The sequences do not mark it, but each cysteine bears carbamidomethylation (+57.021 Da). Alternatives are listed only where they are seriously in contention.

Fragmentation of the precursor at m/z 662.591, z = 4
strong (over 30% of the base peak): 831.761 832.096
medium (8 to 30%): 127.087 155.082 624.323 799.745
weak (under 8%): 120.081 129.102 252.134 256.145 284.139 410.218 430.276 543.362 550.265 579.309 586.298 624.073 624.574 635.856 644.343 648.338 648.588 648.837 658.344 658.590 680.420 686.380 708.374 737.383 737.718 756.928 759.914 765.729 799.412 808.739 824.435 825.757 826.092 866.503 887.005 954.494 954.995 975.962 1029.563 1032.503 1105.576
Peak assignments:
| m/z | ion |
|---|---|
| 120.081 | imm F |
| 127.087 | a2+ |
| 155.082 | b2+ |
| 252.134 | b3+ |
| 430.276 | y4+ |
| 543.362 | y5+ |
| 579.309 | y9++ |
| 586.298 | int PWSSK |
| 624.073 | y20++++ |
| 624.323 | y20++++ M+1 |
| 624.574 | y20++++ M+2 |
| 635.856 | y10++ |
| 648.338 | y21++++ |
| 648.588 | y21++++ M+1 |
| 648.837 | y21++++ M+2 |
| 680.420 | y6+ |
| 686.380 | y11++ |
| 708.374 | y17+++ |
| 737.383 | y18+++ |
| 737.718 | y18+++ M+1 |
| 759.914 | y12++ |
| 799.412 | y19+++ |
| 799.745 | y19+++ M+1 |
| 824.435 | y13++ |
| 831.761 | y20+++ |
| 832.096 | y20+++ M+1 |
| 866.503 | y7+ |
| 954.494 | y15++ |
| 954.995 | y15++ M+1 |
| 975.962 | b16-NH3++ |
| 1029.563 | y8+ |
| 1105.576 | y18++ |
Top candidate: GPPWSSKPYEFTLQYWHILAAR
Chance of being right: 99%
Modified residues: none
Elemental formula: C128H179N31O31
Theoretical neutral mass: 2646.3383 Da
Share of listed intensity explained: 91%
Order not shown by the fragments: S6-K7, P8-Y9, L19-R22

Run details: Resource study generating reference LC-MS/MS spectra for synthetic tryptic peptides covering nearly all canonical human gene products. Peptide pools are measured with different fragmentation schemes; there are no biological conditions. Tandem mass spectra were obtained by HCD. The sample consists of synthetic peptides.